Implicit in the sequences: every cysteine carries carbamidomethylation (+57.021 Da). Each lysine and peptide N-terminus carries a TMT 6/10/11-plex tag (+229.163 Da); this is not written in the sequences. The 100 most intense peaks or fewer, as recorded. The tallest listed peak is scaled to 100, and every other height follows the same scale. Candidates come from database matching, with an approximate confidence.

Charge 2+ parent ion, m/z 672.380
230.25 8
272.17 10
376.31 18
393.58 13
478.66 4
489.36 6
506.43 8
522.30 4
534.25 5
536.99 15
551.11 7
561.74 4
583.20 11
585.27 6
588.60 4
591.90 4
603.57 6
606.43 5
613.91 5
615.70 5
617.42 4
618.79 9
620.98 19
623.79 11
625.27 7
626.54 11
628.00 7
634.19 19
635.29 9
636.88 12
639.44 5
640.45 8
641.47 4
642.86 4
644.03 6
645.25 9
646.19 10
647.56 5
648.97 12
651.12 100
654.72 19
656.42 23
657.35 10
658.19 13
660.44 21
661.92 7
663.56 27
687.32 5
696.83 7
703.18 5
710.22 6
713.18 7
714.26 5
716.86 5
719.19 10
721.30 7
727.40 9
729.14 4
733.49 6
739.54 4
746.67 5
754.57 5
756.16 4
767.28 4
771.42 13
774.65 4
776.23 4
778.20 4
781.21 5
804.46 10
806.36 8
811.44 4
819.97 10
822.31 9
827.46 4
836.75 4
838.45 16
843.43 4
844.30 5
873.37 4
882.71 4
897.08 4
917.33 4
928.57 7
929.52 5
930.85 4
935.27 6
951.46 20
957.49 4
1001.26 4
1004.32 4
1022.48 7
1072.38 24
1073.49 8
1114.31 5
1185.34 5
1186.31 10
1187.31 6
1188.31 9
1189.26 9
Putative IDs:
* YLQSTISFR, near certain
Chemical formula: C59[13C]4H99N14[15N]O17
Theoretical neutral mass: 1342.7448 Da
Explained intensity: 16%
Cleavages seen: 6 of 8
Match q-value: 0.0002
Precursor neutral mass: 1342.745 Da
Order not fixed by the main ion series: I6-S7, F8-R9
Assigned peaks: parent-H2O(2+) at 663.56, y8 at 951.46, b3 at 634.19, y7 at 838.45, b5-H2O at 804.46, b3 iso1 at 635.29, b5 at 822.31, b2 at 506.43, b4 at 721.30, b7 at 1022.48, y4 at 522.30, b3-NH3 at 617.42

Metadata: The analysed material came from Homo sapiens. Experimental condition: run type: fraction series; material: hiPSC-derived pancreatic endocrine cells and adult pancreatic islets (mixed in TMT pool); extract: basic pH reversed-phase peptide fraction. Cleaved with trypsin. Peptides were fragmented with CID and the spectra were recorded on Orbitrap Fusion. The fragment scans are low resolution (about ±0.5 m/z).